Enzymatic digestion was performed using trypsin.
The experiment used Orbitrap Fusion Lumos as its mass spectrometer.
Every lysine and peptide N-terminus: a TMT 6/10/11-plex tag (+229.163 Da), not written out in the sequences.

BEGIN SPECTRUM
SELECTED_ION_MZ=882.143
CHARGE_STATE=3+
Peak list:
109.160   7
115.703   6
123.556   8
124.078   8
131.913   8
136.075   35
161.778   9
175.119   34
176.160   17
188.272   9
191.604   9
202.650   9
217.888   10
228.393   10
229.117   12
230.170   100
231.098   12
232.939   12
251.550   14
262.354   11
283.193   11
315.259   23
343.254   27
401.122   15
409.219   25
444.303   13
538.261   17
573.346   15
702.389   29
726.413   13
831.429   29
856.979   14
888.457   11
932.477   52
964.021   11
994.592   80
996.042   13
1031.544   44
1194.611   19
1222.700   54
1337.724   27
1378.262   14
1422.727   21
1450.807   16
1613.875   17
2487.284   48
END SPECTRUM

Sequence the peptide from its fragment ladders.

Taking the precursor at m/z 882.143 with its charge of 3+, we get a neutral mass of 2643.407 Da.

y ladder (C-terminus first), start = water + proton (19.018):
y1 175.119: +156.101 = R
y3 409.219: +234.100 = a gap, perhaps A + Y, or F + S, or H + P
y4 538.261: +129.042 = E
y6 994.592: +456.331 = a gap, perhaps K(+229.16) + V
y8 1222.700: +228.108 = a gap, perhaps D + L/I, or E + V, or M + P
y9 1337.724: +115.024 = D
y10 1450.807: +113.083 = L/I
y11 1613.875: +163.068 = Y
Subtract the last y ion from the whole peptide (MH+): 1030.54 = a gap, not read here

b ladder (N-terminus first), start = proton (1.007):
b1 343.254: +342.247 = L/I with the terminal +229.16
b2 444.303: +101.049 = T
b3 573.346: +129.043 = E
b4 702.389: +129.043 = E
b5 831.429: +129.040 = E
b6 932.477: +101.048 = T
b7 1031.544: +99.067 = V
b8 1194.611: +163.067 = Y
b10 1422.727: +228.116 = a gap, perhaps D + L/I, or E + V

Together the steps give LTEEETVYLD(228.108 Da)(456.331 Da)E(234.100 Da)R, with each open stretch written as its mass. Read L as L or I.

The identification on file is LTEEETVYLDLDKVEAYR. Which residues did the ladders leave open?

228.108: LD, 228.111 by calculation
456.331: K[TMT6plex]V, 456.326 by calculation
234.100: AY, 234.100 by calculation
The whole peptide comes to 2643.405 Da, against 2643.407 measured.

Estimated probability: 0.99
Fragment ions: immonium Y (136.075); y1 (175.119); internal-LD (229.117); whole tag (230.170); internal-TE (231.098); a1 (315.259); b1 (343.254); y3 (409.219); b2 (444.303); y4 (538.261); b3 (573.346); b4 (702.389); b5 (831.429); y12^2 (856.979); b6 (932.477); y6 (994.592); b13-NH3^2 (996.042); b7 (1031.544); b8 (1194.611); y8 (1222.700); y9 (1337.724); b10 (1422.727); y10 (1450.807); y11 (1613.875)